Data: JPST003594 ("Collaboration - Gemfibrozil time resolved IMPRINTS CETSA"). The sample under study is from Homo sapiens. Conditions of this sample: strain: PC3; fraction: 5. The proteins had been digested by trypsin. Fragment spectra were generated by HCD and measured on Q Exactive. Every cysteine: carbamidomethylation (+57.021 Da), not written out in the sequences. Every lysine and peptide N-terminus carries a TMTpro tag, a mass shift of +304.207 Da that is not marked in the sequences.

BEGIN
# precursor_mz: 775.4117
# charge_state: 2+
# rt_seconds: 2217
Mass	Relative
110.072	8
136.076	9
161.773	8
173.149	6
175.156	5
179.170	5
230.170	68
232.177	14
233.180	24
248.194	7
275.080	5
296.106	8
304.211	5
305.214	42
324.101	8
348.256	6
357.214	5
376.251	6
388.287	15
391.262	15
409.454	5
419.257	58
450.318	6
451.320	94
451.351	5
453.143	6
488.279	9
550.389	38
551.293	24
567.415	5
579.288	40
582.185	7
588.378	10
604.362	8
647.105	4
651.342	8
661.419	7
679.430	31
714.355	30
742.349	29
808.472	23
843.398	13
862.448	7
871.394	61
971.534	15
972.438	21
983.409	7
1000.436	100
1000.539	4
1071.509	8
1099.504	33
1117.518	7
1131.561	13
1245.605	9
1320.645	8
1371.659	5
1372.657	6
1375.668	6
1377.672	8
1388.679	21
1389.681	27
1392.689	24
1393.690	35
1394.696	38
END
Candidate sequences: {"NCYEEVK": "99%"}
Modified residues: only the fixed ones
Chemical formula: C55[13C]14H110N12[15N]4O21S
Calculated monoisotopic mass: 1548.8103 Da
Precursor mass error: -1.0 ppm
Share of listed intensity explained: 62%
Bonds covered: 6 of 6
Protein match: Cofilin-1 (CFL1, P23528)
Organism: Homo sapiens
Peptide ends: one end was not made by the enzyme
Interpreted peaks: y1 = 451.32, y2 = 550.39, y3 = 679.43, y4 = 808.47, y5 = 971.53, y6 = 1131.56, b1 = 419.26, b2 = 579.29, b3 = 742.35, b4 = 871.39, b5 = 1000.44, b6 = 1099.50, y3-H2O = 661.42, b5-NH3 = 983.41, a1 = 391.26, a2 = 551.29, a3 = 714.36, a4 = 843.40, a5 = 972.44, a6 = 1071.51, int CY-CO = 296.11, int CY = 324.10, int CYE = 453.14, int CYEE = 582.19, imm(Y) = 136.08, intact tag = 305.21